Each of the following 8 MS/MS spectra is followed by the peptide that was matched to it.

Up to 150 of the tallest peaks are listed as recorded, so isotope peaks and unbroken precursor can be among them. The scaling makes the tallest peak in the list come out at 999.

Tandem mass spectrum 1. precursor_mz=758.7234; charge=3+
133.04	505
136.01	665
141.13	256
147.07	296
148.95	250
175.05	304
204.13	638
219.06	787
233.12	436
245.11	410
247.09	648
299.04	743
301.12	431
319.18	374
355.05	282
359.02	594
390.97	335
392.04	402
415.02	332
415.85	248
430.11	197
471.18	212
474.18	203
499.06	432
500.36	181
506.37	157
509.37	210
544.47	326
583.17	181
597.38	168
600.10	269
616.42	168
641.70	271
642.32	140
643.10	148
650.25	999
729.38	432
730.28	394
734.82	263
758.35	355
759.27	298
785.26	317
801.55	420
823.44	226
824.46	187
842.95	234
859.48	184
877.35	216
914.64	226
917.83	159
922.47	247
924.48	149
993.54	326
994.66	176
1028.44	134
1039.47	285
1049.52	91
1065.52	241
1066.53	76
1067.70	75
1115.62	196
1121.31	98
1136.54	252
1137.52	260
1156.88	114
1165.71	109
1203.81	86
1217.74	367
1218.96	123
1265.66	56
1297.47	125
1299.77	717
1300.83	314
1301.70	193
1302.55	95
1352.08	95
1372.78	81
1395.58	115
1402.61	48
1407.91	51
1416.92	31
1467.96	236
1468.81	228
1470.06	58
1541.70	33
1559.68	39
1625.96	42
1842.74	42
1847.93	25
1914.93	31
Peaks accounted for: 175.05 y(1) +R | 544.47 y(4) +QIK | 801.55 y(6) +QE | 914.64 y(7) +I | 1028.44 y(8) +N | 1115.62 y(9) +S | 1299.77 y(11) +PS | 650.25 y(11)^2 | 1467.96 y(13) +PA | 734.82 y(13)^2 | 785.26 y(14)^2 +T | 1625.96 y(15) +G | 1914.93 y(17) +EC(+57.02) | 247.09 b(2) +VF | 471.18 b(4)-H2O | 219.06 a(2) | 1300.83 y(11) M+1 | 1468.81 y(13) M+1
Call: VFLEC(+57.02)GTPAPSSNIQEQIKR, probability 0.99

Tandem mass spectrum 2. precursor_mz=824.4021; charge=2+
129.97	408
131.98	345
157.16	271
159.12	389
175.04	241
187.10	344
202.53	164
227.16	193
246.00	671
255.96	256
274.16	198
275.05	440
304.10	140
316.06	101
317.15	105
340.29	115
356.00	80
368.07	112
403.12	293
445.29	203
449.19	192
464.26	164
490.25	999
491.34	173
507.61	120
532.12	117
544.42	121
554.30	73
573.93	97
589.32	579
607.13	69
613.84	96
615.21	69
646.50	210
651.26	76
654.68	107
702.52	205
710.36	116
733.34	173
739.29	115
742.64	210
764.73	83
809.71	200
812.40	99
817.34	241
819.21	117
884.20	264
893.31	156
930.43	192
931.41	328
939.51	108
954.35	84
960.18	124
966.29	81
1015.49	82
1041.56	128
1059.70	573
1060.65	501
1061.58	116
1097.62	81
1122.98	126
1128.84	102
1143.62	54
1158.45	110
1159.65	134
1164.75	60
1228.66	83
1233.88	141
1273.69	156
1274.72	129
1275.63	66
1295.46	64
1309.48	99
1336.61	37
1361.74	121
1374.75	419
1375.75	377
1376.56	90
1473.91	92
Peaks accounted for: 175.04 y(1) +R | 304.10 y(2) +E | 403.12 y(3) +V | 702.52 y(6) +IVS | 930.43 y(8) +NN | 1059.70 y(9) +E | 1273.69 y(11) +DV | 1374.75 y(12) +T | 274.16 b(2) +SW | 1473.91 b(13) | 157.16 y(1)-H2O | 1228.66 b(11)-NH3 | 246.00 a(2) | 490.25 b(4) or y(4) | 589.32 b(5) or y(5) | 1041.56 b(9)-H2O or y(9)-H2O | 1158.45 b(10) or y(10) | 159.12 immonium W | 1274.72 y(11) M+1 | 1375.75 y(12) M+1
Call: SWTDVENNIVSVER, probability 0.99

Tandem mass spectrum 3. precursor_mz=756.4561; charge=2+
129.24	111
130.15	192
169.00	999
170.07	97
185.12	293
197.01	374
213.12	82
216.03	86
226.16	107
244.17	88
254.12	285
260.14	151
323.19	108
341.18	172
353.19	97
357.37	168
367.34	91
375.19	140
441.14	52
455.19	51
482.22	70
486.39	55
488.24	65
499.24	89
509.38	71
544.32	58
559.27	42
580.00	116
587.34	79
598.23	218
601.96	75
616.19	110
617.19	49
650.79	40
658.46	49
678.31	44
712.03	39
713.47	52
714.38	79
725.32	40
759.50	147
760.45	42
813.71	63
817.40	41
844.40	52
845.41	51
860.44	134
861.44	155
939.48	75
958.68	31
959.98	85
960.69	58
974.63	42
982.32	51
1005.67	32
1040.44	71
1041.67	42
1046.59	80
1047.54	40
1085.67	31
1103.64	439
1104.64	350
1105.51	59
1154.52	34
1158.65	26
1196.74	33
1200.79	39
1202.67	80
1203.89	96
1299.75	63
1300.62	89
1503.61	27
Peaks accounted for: 260.14 y(2) +LK | 375.19 y(3) +D | 488.24 y(4) +L | 587.34 y(5) +V | 658.46 y(6) +A | 759.50 y(7) +T | 860.44 y(8) +T | 1046.59 y(10) +SV | 1103.64 y(11) +G | 1202.67 y(12) +V | 601.96 y(12)^2 | 1299.75 y(13) +P | 213.12 b(2) +LV | 130.15 y(1)-NH3 | 1085.67 y(11)-H2O | 185.12 a(2) | 760.45 y(7) M+1 | 1047.54 y(10) M+1 | 1104.64 y(11) M+1
Call: LVPVGSVTTAVLDLK, probability 0.99

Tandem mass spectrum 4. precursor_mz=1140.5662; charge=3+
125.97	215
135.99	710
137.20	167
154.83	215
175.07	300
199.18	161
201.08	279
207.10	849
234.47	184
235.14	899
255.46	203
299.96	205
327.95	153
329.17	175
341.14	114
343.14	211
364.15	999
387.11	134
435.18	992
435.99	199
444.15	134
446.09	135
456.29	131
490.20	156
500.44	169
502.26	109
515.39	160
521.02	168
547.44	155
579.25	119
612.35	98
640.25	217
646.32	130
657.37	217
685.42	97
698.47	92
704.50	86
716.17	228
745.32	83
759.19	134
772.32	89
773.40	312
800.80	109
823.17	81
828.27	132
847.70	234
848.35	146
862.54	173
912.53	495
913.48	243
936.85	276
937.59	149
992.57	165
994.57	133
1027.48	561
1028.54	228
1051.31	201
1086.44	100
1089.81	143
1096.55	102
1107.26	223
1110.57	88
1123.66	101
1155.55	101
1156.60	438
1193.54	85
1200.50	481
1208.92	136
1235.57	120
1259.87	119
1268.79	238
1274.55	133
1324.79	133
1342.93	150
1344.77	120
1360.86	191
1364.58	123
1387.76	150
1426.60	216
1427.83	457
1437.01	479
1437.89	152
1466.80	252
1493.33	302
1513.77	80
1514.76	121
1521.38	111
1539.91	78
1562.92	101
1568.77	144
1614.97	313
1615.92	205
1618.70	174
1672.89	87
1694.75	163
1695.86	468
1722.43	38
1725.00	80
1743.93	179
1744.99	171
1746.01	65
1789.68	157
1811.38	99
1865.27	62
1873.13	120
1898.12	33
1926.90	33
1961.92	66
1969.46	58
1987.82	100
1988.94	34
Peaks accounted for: 175.07 y(1) +R | 912.53 y(7) | 1027.48 y(8) +D | 1155.55 y(9) +K | 1268.79 y(10) +L | 685.42 y(11)^2 +T | 1513.77 y(13) +SG | 1614.97 y(14) +T | 1743.93 y(15) +E | 1200.50 y(21)^2 | 1364.58 y(24)^2 +TDI | 1437.01 y(26)^2 +SG | 1493.33 y(27)^2 +I | 235.14 b(2) +AY | 364.15 b(3) +E | 435.18 b(4) +A | 1466.80 b(27)^2 | 1427.83 y(26)-H2O^2 | 207.10 a(2) | 135.99 immonium Y | 435.99 b(4) M+1 | 913.48 y(7) M+1 | 1028.54 y(8) M+1 | 1615.92 y(14) M+1 | 1744.99 y(15) M+1
Call: AYEAISGTDILDAIDKETSGTLKDC(+57.02)YTTLVR, probability 0.99

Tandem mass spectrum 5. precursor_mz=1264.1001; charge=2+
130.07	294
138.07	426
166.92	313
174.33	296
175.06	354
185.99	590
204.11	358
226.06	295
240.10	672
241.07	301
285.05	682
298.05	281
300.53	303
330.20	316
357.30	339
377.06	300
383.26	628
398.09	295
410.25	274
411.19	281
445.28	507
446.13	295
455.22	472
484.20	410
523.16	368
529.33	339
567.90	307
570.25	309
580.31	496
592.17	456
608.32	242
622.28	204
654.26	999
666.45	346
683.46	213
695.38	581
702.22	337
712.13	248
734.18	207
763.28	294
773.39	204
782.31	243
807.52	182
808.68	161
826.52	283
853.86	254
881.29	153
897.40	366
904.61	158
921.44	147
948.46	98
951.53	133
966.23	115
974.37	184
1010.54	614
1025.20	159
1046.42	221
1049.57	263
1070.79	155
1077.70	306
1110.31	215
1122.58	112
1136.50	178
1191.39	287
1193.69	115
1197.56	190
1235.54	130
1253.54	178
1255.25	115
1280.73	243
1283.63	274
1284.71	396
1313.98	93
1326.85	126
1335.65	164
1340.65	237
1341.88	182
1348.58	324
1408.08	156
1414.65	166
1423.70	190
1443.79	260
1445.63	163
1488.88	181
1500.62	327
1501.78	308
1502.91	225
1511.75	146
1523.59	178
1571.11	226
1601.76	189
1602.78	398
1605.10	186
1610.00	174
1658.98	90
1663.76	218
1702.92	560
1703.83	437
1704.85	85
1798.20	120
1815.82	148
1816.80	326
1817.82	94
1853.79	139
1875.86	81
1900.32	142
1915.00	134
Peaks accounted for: 175.06 y(1) +R | 523.16 y(4) +FNS | 654.26 y(5) +M | 897.40 y(7) +QD | 1010.54 y(8) +I | 1283.63 y(11) +SSV | 1443.79 y(12) +C(+57.02) | 1500.62 y(13) +G | 1601.76 y(14) +T | 1702.92 y(15) +T | 1815.82 y(16) +I | 1915.00 y(17) +V | 712.13 b(7) | 240.10 b(2)-H2O | 298.05 b(3)-NH3 | 410.25 b(4)-H2O | 411.19 b(4)-NH3 | 695.38 b(7)-NH3 | 807.52 b(8)-H2O | 1255.25 precursor-H2O^2 | 1501.78 y(13) M+1 | 1703.83 y(15) M+1
Call: QEGLANVITTGC(+57.02)SSVIQDMFNSR, probability 0.99

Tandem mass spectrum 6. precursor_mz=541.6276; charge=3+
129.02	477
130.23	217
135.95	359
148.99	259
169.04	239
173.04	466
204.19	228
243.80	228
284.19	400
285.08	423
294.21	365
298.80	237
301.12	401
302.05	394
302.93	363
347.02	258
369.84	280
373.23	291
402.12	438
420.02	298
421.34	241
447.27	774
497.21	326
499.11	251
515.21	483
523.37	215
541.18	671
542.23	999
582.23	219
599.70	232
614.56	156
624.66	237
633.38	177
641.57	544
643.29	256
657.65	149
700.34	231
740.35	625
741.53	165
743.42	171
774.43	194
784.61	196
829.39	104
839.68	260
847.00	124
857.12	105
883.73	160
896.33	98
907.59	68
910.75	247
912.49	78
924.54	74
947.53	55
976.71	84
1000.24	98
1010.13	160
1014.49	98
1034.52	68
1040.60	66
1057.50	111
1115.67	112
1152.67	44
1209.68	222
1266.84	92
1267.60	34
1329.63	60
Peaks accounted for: 204.19 y(2) +GK | 447.27 y(5) +VGS | 641.57 y(7) +GH | 740.35 y(8) +V | 839.68 y(9) +V | 910.75 y(10) +A | 1209.68 y(13) +SLV | 1266.84 y(14) +G | 614.56 b(6) | 784.61 b(8) +VA | 883.73 b(9) +V | 169.04 a(2) | 741.53 y(8) M+1
Call: VPC(+57.02)GSLVAVVGHVGSGK, probability 0.99

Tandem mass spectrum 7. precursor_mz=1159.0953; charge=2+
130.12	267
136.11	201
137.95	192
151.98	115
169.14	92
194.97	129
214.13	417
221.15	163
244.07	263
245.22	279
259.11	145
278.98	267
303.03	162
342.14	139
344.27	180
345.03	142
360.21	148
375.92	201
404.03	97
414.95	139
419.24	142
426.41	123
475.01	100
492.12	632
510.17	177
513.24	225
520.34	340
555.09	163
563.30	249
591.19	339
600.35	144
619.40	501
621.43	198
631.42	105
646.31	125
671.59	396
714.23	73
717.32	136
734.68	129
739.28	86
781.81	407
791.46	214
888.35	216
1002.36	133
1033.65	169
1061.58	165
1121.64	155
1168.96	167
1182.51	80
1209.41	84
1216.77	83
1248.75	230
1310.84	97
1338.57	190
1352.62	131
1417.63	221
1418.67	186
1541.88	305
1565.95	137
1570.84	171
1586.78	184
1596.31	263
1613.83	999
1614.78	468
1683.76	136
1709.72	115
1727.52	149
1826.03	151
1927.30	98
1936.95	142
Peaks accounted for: 520.34 y(4) | 619.40 y(5) +V | 791.46 y(7) +GD | 1216.77 y(12) | 1417.63 y(14) +NS | 1613.83 y(16) +PV | 1826.03 y(18) +VI | 492.12 b(4) | 591.19 b(5) +V | 259.11 y(2)-NH3 | 717.32 y(6)-NH3 | 1936.95 y(19)-H2O | 475.01 b(4)-NH3 | 563.30 a(5) | 1418.67 y(14) M+1 | 1614.78 y(16) M+1
Call: NTFEVIPVNSGGTPIGDVPFTR, probability 0.90

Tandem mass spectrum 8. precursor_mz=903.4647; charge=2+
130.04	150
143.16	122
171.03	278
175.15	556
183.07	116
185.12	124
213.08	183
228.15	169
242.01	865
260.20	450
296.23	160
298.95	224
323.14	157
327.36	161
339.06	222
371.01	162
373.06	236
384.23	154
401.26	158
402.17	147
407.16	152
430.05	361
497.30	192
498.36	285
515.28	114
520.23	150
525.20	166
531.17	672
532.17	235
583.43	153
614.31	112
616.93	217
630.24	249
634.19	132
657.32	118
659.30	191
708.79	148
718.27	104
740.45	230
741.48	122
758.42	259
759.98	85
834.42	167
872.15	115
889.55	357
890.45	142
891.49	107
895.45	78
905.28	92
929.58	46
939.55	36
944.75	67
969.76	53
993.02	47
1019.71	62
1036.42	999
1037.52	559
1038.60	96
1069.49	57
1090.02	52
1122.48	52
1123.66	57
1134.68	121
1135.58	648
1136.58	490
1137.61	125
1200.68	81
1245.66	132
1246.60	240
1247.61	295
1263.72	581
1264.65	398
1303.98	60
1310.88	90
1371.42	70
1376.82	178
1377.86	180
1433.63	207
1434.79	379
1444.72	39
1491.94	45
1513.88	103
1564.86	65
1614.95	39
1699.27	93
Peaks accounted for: 175.15 y(1) +R | 531.17 y(4) +LQD | 630.24 y(5) +V | 758.42 y(6) +Q | 889.55 y(7) +M | 1036.42 y(8) +F | 1135.58 y(9) +V | 1263.72 y(10) +Q | 1376.82 y(11) +L | 1433.63 y(12) +G | 260.20 b(3) +GSD | 373.06 b(4) +L | 430.05 b(5) +G | 401.26 y(3)-NH3 | 740.45 y(6)-H2O | 1245.66 y(10)-H2O | 1246.60 y(10)-NH3 | 242.01 b(3)-H2O | 525.20 b(6)-H2O | 1614.95 b(15)-NH3 | 515.28 a(6) | 1247.61 a(12) | 532.17 y(4) M+1 | 741.48 y(6)-H2O M+1 | 890.45 y(7) M+1 | 1037.52 y(8) M+1 | 1136.58 y(9) M+1 | 1264.65 y(10) M+1 | 1377.86 y(11) M+1
Call: GSDLGLQVFMQVLQDR, probability 0.99

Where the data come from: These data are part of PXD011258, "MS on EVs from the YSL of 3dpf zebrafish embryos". Species sampled: Danio rerio. For digestion, trypsin was used. Fragmentation: HCD; instrument: LTQ Orbitrap. Low-resolution MS/MS; allow 0.5 m/z on fragment masses.